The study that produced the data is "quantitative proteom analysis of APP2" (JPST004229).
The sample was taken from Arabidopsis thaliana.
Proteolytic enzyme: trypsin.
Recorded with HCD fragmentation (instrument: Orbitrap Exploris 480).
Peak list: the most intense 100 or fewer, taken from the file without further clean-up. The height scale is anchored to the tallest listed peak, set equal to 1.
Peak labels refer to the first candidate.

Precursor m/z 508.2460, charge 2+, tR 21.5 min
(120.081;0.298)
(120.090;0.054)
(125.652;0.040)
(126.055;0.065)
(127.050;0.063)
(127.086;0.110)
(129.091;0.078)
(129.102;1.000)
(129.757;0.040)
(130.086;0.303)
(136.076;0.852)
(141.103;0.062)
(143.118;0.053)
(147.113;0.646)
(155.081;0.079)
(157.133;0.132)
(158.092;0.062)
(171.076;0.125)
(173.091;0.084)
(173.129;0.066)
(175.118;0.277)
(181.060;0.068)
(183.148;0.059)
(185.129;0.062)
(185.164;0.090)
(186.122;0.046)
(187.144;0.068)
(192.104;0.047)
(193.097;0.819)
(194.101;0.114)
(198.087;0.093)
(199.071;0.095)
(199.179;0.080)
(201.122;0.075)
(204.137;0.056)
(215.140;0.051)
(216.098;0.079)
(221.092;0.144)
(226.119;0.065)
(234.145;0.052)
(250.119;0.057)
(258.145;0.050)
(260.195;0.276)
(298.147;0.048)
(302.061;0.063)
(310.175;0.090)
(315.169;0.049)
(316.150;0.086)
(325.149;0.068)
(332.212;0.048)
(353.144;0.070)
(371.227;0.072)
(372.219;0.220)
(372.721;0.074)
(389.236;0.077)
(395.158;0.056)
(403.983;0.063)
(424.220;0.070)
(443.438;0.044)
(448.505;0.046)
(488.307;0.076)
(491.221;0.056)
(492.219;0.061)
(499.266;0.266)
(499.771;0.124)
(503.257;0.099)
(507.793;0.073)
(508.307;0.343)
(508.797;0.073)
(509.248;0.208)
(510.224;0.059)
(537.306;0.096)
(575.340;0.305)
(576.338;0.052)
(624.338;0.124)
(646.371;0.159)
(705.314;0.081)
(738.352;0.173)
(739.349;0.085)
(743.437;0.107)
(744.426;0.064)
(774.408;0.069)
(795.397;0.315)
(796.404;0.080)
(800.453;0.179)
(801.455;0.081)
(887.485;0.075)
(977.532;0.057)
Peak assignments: 129.102 is y1-H2O | 130.086 is y1-NH3 | 136.076 is immonium Y | 147.113 is y1 | 193.097 is a2 | 194.101 is a2+i | 221.092 is b2 | 250.119 is a3 | 310.175 is y2 | 424.220 is y3 | 537.306 is y4 | 624.338 is y5 | 795.397 is y7 | 796.404 is y7+i
Proposed peptides:
1. GYGNSLNYK (99%)
Calculated monoisotopic mass: 1014.4771 Da; Backbone bonds with an ion: 6 of 8; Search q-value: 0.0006; Order taken from the database: G1-Y2, G3-N4
Another precursor seems to contribute: QSGPASVEIK (2+), giving 216.098 is b2 | 260.195 is y2 | 389.236 is y3 | 488.307 is y4 | 575.340 is y5 | 800.453 is y8 | 887.485 is y9